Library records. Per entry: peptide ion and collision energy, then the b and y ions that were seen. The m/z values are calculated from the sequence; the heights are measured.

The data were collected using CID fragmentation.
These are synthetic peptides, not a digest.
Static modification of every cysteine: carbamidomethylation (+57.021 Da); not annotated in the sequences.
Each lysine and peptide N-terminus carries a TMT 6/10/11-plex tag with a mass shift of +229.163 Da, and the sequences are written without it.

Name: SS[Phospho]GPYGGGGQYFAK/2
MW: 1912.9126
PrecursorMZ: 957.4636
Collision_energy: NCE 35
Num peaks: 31
317.202 90 b1
376.276 859 y1
447.313 250 y2
484.201 200 b2
500.277 30 y7^2+
541.222 110 b3
557.298 50 y9^2+
594.381 270 y3
638.275 10 b4
638.830 10 y10^2+
687.356 240 y11^2+
757.445 519 y4
799.366 180 y13^2+
801.338 140 b5
858.360 230 b6
885.503 210 y5
915.381 549 b7
942.525 559 y6
972.403 130 b8
999.546 170 y7
1029.424 120 b9
1056.568 310 y8
1113.589 350 y9
1157.483 190 b10
1276.652 60 y10
1320.546 120 b11
1373.705 210 y11
1430.727 999 y12
1467.614 110 b12
1538.651 250 b13
1597.725 60 y13

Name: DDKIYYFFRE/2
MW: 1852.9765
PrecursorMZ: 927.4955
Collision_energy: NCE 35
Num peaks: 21
345.197 160 b1
451.230 20 y3
460.224 160 b2
547.318 40 b5^2+
598.298 60 y4
628.850 70 b6^2+
697.887 999 y8^2+
702.384 120 b7^2+
755.401 849 y9^2+
761.362 150 y5
775.918 80 b8^2+
817.482 80 b3
853.969 410 b9^2+
930.566 10 b4
1037.509 60 y7
1093.629 60 b5
1256.693 50 b6
1394.767 140 y8
1403.761 50 b7
1509.794 70 y9
1550.830 30 b8

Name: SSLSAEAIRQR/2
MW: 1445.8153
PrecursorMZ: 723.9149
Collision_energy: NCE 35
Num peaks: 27
303.178 148 y2
317.202 111 b1
322.204 19 y5^2+
386.725 92 y6^2+
404.234 166 b2
422.243 37 y7^2+
459.279 130 y3
465.759 37 y8^2+
517.318 240 b3
522.301 92 y9^2+
565.817 166 y10^2+
572.363 111 y4
572.830 574 b9^2+
604.350 351 b4
636.859 666 b10^2+
643.400 703 y5
675.387 611 b5
772.442 55 y6
804.430 999 b6
843.480 92 y7
875.467 333 b7
930.512 166 y8
988.551 278 b8
1043.596 92 y9
1130.628 74 y10
1144.652 222 b9
1272.711 481 b10